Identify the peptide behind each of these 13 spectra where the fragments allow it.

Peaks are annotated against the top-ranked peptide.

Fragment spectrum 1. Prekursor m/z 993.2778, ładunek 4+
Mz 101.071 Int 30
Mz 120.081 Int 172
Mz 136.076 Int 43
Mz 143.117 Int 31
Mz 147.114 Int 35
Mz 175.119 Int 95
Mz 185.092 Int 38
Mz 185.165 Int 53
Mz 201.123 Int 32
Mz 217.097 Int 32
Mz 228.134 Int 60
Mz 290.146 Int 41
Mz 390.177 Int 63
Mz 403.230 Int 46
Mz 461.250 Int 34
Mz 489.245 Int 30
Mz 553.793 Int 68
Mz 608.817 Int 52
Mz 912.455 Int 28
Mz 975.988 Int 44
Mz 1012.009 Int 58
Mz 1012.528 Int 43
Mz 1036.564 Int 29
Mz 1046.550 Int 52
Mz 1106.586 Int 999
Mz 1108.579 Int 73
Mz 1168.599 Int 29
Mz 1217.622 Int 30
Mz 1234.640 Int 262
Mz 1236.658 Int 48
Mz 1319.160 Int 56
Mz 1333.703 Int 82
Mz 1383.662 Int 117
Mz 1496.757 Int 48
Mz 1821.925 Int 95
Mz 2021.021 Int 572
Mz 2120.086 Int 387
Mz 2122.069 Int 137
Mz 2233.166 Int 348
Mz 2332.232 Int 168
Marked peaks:
- y1 +R, 175.119
- y2 +D, 290.146
- y3 +L, 403.230
- y10, 1106.586
- y10^2, 553.793
- y11 +Q, 1234.640
- y12 +V, 1333.703
- b15, 1821.925
- b17 +QA, 2021.021
- b18 +V, 2120.086
- b19 +L, 2233.166
- b20 +V, 2332.232
- y11-NH3, 1217.622
- y11-H2O^2, 608.817
- b19-NH3^2, 1108.579
- internal PS, 185.092
- internal VQ, 228.134
- Q immonium, 101.071
- F immonium, 120.081
Match: ERTNELIRPPIC[+71.0371]NVDQAVLVFSAVQPSFSTALLDR (0.90)

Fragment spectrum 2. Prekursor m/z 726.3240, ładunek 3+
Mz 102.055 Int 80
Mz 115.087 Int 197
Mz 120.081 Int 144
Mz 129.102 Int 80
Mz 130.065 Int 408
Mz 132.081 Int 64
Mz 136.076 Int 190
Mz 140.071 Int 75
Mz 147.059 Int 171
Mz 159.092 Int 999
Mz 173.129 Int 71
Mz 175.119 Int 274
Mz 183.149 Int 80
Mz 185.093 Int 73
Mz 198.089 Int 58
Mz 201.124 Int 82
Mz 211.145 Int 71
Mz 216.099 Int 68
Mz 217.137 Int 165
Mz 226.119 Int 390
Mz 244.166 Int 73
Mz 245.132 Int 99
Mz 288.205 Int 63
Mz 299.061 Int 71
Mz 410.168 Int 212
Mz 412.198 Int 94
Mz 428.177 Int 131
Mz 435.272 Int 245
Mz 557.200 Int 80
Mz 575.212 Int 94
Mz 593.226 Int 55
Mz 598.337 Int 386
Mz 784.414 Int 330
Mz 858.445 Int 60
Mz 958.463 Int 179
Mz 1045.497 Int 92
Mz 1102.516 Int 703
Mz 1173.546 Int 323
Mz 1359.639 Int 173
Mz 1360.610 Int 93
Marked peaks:
- y1 +R, 175.119
- y2 +L, 288.205
- y3 +F, 435.272
- y4 +Y, 598.337
- y5 +W, 784.414
- y6 +C[+71.0371], 958.463
- y7 +S, 1045.497
- y8 +G, 1102.516
- y9 +A, 1173.546
- y10 +W, 1359.639
- b5, 593.226
- b4-H2O, 428.177
- b5-H2O, 575.212
- a1, 102.055
- internal TN-H2O, 198.089
- internal TN, 216.099
- internal PQ, 226.119
- internal PQW, 412.198
- F immonium, 120.081
- Y immonium, 136.076
- W immonium, 159.092
Match: ETNTM[+15.9949]PQWAGSC[+71.0371]WYFLR (0.90)

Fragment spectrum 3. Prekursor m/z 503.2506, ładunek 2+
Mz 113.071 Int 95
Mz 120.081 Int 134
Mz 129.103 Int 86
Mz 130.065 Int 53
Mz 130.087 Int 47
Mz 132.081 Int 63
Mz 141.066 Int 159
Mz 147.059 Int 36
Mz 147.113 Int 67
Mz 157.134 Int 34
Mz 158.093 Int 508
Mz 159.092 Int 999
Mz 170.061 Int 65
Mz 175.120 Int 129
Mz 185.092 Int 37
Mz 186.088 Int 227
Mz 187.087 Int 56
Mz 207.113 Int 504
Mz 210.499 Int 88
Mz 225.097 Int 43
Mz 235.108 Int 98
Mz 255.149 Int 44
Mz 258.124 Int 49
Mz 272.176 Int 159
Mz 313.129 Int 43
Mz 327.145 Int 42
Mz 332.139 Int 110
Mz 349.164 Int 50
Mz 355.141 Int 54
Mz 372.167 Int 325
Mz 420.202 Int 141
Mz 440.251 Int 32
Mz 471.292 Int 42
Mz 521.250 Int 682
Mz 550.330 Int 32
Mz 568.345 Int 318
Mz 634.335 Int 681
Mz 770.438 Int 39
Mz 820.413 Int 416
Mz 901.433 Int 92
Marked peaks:
- y1 +R, 175.120
- y2 +C[+71.0371], 349.164
- y3 +A, 420.202
- y4 +T, 521.250
- y5 +I, 634.335
- y6 +W, 820.413
- b2 +NA, 186.088
- b3 +W, 372.167
- y2-NH3, 332.139
- b3-NH3, 355.141
- a2, 158.093
- internal AW, 258.124
- W immonium, 159.092
Match: NAWITAC[+71.0371]R (0.90)

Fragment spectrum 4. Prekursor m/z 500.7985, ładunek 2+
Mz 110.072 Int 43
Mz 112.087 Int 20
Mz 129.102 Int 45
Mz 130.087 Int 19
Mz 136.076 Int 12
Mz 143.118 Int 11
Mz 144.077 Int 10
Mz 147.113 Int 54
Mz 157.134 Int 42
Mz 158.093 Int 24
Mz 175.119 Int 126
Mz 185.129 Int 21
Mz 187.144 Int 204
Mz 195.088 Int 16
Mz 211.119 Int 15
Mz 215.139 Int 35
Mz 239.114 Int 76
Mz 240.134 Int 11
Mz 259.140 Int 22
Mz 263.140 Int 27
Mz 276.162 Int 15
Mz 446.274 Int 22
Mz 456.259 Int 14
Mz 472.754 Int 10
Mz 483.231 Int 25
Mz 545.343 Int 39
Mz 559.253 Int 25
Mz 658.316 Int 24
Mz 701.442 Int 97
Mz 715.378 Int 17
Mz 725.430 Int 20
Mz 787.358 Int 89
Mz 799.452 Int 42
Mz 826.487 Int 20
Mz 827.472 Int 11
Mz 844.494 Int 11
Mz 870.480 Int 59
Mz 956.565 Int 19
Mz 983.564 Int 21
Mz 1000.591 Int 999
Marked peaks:
- y1 +R, 175.119
- y2 +T, 276.162
- y4 +GI, 446.274
- y5 +V, 545.343
- y6 +R, 701.442
- b2 +IA, 185.129
- b4 +DR, 456.259
- b7 +VGI, 725.430
- b8 +T, 826.487
- y1-NH3, 158.093
- y2-NH3, 259.140
- y7-NH3, 799.452
- y8-NH3, 870.480
- a2, 157.134
- parent, 1000.591
- R-NH3 immonium, 112.087
Match: IADRVGITR (0.99)
Backbone bonds with an ion: 6 of 8

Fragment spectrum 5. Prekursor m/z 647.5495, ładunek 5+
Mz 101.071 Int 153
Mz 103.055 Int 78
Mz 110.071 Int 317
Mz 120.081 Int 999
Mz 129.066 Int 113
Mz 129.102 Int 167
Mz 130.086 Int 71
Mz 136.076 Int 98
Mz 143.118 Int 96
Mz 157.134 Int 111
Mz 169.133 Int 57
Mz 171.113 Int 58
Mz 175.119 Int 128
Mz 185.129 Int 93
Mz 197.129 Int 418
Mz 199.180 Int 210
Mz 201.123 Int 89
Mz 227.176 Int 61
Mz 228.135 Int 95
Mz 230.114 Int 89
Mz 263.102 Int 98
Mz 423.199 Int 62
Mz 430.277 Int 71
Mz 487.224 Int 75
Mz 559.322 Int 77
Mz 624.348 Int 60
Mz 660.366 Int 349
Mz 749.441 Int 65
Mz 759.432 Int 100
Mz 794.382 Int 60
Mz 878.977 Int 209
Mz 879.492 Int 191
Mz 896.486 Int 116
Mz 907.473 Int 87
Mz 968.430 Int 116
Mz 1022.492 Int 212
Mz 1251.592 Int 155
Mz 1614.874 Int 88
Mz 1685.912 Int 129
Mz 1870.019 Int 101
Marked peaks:
- y1 +R, 175.119
- y4 +AAL, 430.277
- y5 +E, 559.322
- y6 +T, 660.366
- y7 +V, 759.432
- y8 +H, 896.486
- y14, 1614.874
- y15 +A, 1685.912
- y16^2 +A, 878.977
- y17 +I, 1870.019
- b4, 487.224
- b7 +IHG, 794.382
- b8 +L, 907.473
- b9 +D, 1022.492
- b11 +TQ, 1251.592
- a2, 197.129
- internal GL-CO, 143.118
- internal IA-CO, 157.134
- internal GL, 171.113
- internal IA, 185.129
- internal II-CO, 199.180
- internal SI, 201.123
- internal II, 227.176
- internal TQ, 230.114
- internal FD, 263.102
- internal DIHG, 423.199
- Q immonium, 101.071
- H immonium, 110.071
- F immonium, 120.081
Match: (pyro)-QIFDIHGLDTQIIAASIRHPQHVTEAALR (0.99)
Backbone bonds with an ion: 15 of 28

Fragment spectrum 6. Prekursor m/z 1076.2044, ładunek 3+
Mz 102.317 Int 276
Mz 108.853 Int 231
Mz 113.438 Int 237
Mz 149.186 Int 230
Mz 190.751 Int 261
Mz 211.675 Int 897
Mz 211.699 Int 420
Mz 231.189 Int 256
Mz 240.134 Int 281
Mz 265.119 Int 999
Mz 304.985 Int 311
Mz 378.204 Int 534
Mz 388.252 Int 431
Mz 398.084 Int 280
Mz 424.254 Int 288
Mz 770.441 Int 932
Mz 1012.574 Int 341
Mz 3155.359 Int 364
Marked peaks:
- y3 +IQK, 388.252
- y7, 770.441
- y9 +LE, 1012.574
- b2 +TY, 265.119
- b3 +I, 378.204
- internal PAA, 240.134
- internal PAAAI, 424.254
Match: TYIVSQFEDAGVGYNM(ox)PAAAILEGPLDIQK (0.60); or another sequence or form (0.40)

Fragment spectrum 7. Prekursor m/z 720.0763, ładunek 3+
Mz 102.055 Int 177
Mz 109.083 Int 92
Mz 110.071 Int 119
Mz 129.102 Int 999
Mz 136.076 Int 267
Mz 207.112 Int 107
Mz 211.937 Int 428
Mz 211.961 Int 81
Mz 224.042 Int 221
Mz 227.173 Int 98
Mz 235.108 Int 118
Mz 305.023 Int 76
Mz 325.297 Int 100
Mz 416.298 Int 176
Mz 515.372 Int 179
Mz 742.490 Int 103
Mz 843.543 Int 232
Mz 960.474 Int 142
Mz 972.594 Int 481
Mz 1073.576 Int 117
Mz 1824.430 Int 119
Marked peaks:
- y3 +IRK, 416.298
- y4 +V, 515.372
- y6 +NL, 742.490
- y7 +T, 843.543
- y8 +E, 972.594
- b8, 960.474
- b9 +L, 1073.576
- y1-H2O, 129.102
- E immonium, 102.055
Match: KMTVLEEELLETNLVIRK (0.90)
Backbone bonds with an ion: 7 of 17

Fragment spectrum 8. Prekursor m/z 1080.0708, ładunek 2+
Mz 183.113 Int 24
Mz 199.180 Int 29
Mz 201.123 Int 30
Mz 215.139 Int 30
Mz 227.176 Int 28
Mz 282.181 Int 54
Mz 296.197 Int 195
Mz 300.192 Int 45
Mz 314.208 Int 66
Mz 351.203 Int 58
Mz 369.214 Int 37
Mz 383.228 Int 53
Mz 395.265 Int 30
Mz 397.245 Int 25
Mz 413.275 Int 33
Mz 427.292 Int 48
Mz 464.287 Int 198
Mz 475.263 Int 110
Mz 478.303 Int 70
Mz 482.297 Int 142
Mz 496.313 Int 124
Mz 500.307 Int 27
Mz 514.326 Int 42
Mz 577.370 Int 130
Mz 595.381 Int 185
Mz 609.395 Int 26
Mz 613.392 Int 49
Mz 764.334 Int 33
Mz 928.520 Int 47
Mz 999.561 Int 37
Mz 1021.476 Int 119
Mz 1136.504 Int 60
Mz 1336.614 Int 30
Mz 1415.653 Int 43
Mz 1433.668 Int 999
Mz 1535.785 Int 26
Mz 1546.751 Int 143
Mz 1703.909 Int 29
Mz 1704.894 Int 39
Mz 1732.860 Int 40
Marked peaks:
- y4, 475.263
- y6 +C[+71.0371]D, 764.334
- y9 +TGV, 1021.476
- y10 +D, 1136.504
- y12 +SI, 1336.614
- y13 +P, 1433.668
- y14 +I, 1546.751
- y16 +SV, 1732.860
- b2 +VT, 201.123
- b3 +I, 314.208
- b4 +I, 427.292
- b5 +S, 514.326
- b6 +V, 613.392
- y13-H2O, 1415.653
- b2-H2O, 183.113
- b3-H2O, 296.197
- b5-H2O, 496.313
- b6-H2O, 595.381
- internal II-CO, 199.180
- internal TI, 215.139
- internal II, 227.176
- internal ISV-H2O, 282.181
- internal ISV, 300.192
- internal SVIP, 397.245
- internal IISV, 413.275
Match: VTIISVIPSIDTGVC[+71.0371]DAQTR (0.90)

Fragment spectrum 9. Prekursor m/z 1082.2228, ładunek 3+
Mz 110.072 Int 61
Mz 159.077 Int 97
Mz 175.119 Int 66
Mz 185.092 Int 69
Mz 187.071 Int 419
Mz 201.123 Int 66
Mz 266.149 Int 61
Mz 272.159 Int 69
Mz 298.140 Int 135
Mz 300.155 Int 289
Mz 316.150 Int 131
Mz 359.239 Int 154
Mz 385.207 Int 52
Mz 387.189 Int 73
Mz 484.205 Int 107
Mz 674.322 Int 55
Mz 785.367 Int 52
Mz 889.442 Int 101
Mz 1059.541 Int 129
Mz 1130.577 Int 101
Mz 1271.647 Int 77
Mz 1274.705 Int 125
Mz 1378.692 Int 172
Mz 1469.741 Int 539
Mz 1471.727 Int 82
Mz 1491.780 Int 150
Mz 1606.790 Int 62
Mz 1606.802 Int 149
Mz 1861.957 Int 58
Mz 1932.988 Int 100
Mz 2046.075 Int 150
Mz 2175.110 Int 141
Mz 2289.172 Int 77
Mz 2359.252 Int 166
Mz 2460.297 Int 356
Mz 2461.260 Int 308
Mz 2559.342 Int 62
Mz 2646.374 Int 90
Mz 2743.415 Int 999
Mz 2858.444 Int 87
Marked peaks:
- y1 +R, 175.119
- y3 +LA, 359.239
- y12, 1271.647
- y14 +PT, 1469.741
- y15 +H, 1606.802
- y18 +AAL, 1861.957
- y19 +A, 1932.988
- y20 +L, 2046.075
- y21 +E, 2175.110
- y23 +AL, 2359.252
- y24 +T, 2460.297
- y25 +V, 2559.342
- y26 +S, 2646.374
- y27 +P, 2743.415
- y28 +D, 2858.444
- b2 +GE, 187.071
- b3 +L, 300.155
- b4 +S, 387.189
- b8, 785.367
- b5-H2O, 484.205
- a2, 159.077
- a3, 272.159
- internal PS, 185.092
- internal LS, 201.123
- internal LSD-H2O, 298.140
- internal LSD, 316.150
- internal PSVT, 385.207
- H immonium, 110.072
Match: GELSDPSVTALELAAALHPTPAVC[+71.0371]GTPTDLAR (0.90)

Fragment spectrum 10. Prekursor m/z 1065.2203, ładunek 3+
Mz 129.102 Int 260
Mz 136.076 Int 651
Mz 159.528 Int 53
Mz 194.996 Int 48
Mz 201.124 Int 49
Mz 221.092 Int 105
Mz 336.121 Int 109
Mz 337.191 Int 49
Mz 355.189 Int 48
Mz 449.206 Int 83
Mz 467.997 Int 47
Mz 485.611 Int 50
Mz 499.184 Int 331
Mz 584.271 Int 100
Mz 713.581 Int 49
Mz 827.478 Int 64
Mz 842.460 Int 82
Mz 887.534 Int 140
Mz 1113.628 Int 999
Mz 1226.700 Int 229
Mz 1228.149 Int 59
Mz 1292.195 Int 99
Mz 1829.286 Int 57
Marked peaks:
- y8, 887.534
- y10 +PE, 1113.628
- y11 +L, 1226.700
- b2 +YG, 221.092
- b4 +YD, 499.184
- y1-H2O, 129.102
- internal SI, 201.124
- internal GYD, 336.121
- internal GYDI, 449.206
- Y immonium, 136.076
Match: YGYDIQC[+71.0371]EIVGEDGIIKLPEPSSISLRK (0.60); or another sequence or form (0.40)

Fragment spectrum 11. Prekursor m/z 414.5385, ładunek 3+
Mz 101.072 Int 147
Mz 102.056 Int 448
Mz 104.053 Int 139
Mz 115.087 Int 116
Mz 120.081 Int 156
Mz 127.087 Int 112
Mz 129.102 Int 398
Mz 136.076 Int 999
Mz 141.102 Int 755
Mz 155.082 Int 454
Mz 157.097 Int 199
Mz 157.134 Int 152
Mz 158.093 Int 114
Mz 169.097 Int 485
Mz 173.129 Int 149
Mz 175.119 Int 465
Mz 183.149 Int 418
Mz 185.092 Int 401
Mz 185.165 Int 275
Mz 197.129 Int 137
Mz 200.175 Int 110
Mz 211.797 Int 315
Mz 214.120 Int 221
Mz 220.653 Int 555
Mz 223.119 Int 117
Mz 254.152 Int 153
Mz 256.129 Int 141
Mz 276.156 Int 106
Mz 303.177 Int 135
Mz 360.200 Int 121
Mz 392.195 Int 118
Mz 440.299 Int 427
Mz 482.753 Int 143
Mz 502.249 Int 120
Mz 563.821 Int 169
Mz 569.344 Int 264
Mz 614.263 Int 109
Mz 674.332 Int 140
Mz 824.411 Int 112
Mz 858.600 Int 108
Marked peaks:
- y1 +R, 175.119
- y3 +AG, 303.177
- y8^2, 482.753
- y1-NH3, 158.093
- Y immonium, 136.076
Match: YNLRDNYAGR (0.90)
Backbone bonds with an ion: 3 of 9

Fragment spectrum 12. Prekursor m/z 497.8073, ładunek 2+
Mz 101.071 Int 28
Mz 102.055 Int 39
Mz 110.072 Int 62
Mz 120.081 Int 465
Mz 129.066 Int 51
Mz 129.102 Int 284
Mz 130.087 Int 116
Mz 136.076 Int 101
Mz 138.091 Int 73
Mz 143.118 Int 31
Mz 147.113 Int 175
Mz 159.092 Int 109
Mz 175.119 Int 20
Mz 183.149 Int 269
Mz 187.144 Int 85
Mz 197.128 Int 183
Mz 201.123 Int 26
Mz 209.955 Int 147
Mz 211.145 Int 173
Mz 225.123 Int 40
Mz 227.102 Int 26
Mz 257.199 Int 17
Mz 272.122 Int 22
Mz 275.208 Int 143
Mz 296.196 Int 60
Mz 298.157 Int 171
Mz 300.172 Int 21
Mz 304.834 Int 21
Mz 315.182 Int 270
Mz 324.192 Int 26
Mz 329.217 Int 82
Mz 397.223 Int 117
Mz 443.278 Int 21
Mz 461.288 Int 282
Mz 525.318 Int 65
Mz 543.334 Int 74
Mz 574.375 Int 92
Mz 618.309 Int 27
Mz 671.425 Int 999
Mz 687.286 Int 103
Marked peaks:
- y1 +K, 147.113
- y2 +K, 275.208
- y3 +W, 461.288
- y4 +I, 574.375
- y5 +P, 671.425
- b2 +(pyro)-QI, 225.123
- b3 +V, 324.192
- y1-H2O, 129.102
- y1-NH3, 130.087
- y2-H2O, 257.199
- y3-H2O, 443.278
- a2, 197.128
- a3, 296.196
- internal PI-CO, 183.149
- internal PI, 211.145
- internal IW, 300.172
- internal WK, 315.182
- internal PIW, 397.223
- internal PIWK, 525.318
- Q immonium, 101.071
- W immonium, 159.092
Match: (pyro)-QIVPIWKK (0.99)
Backbone bonds with an ion: 6 of 7

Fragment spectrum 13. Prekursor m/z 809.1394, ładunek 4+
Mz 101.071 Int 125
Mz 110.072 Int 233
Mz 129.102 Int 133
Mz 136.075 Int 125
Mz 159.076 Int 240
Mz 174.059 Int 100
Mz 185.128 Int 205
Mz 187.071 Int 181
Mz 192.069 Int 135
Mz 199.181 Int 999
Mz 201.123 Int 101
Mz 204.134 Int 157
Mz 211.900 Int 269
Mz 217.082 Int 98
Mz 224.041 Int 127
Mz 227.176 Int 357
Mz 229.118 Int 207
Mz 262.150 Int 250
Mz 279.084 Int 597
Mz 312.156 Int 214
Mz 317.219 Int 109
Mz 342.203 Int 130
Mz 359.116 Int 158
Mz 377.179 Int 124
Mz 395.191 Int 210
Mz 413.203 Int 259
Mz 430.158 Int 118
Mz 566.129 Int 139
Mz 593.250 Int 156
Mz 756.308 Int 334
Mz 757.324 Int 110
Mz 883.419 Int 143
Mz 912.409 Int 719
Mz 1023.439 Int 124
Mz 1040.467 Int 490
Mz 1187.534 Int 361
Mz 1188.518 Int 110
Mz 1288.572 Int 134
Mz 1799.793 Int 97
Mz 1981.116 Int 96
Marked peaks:
- y2 +GK, 204.134
- y3 +L, 317.219
- y8, 883.419
- b2 +IL, 227.176
- b3 +D, 342.203
- y1-H2O, 129.102
- a2, 199.181
- internal DADQ, 430.158
- Q immonium, 101.071
- H immonium, 110.072
- Y immonium, 136.075
Match: ILDADQDLSVQVHPNDEYANIHENGELGK (0.60); or another sequence or form (0.40)

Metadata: Source organism: Bacillus subtilis subsp. subtilis str. 168. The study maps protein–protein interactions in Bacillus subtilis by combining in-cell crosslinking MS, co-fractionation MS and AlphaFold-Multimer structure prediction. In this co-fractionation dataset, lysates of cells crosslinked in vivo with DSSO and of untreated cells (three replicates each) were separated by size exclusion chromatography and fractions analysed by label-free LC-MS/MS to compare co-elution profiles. Proteins were cut into peptides with trypsin. Note that the instrument was Q Exactive.